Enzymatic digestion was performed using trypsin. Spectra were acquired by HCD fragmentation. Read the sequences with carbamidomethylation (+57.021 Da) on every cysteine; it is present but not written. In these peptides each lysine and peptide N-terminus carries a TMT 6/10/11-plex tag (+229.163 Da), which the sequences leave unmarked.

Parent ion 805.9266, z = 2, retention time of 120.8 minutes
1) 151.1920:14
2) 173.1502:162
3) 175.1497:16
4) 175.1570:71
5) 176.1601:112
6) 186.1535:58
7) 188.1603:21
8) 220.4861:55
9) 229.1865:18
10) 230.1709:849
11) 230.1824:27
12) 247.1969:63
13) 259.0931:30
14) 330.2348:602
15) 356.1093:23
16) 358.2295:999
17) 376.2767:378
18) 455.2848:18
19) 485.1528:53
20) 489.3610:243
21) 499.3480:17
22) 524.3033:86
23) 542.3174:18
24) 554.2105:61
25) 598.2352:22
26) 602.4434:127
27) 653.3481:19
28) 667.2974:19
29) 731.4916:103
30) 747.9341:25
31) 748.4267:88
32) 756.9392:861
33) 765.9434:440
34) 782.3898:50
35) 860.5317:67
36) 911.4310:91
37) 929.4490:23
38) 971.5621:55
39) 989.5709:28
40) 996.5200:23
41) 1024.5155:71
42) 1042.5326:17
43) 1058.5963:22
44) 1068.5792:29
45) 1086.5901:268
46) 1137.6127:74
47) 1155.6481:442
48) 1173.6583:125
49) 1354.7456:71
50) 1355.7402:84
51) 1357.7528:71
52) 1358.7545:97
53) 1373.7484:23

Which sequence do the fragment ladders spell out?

In neutral form, the 2+ precursor at m/z 805.9266 has a mass of 1609.839 Da.

y ladder (C-terminus first), start = water + proton (19.018):
y1 376.2767: +357.2589 = K(+229.16)
y2 489.3610: +113.0843 = L/I
y3 602.4434: +113.0824 = L/I
y4 731.4916: +129.0482 = E
y5 860.5317: +129.0401 = E
y6 989.5709: +129.0392 = E
From the end of the y ladder to the whole peptide (MH+): 621.28 = a gap of unknown composition

Stepping through the b ions from the N-terminus, beginning from a proton (1.007):
b1 358.2295: +357.2222 = Q with the terminal +229.16
b2 455.2848: +97.0553 = P

From b 455.2848, y 989.5709 and the neutral mass: 167.00 = S(+79.97)

The match is QPS(ph)EEEIIK (calculated mass 1609.837 Da). The mass differences alone cannot distinguish L from I.

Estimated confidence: secure
Ion assignments: 230.1709 intact tag; 259.0931 int EE; 330.2348 a1; 358.2295 b1; 376.2767 y1; 455.2848 b2; 489.3610 y2; 524.3033 b3-H3PO4; 602.4434 y3; 653.3481 b4-H3PO4; 731.4916 y4; 756.9392 p-H3PO4++; 782.3898 b5-H3PO4; 860.5317 y5; 911.4310 b6-H3PO4; 971.5621 y6-H2O; 989.5709 y6; 1024.5155 b7-H3PO4; 1058.5963 y7-H3PO4; 1137.6127 b8-H3PO4; 1155.6481 y8-H3PO4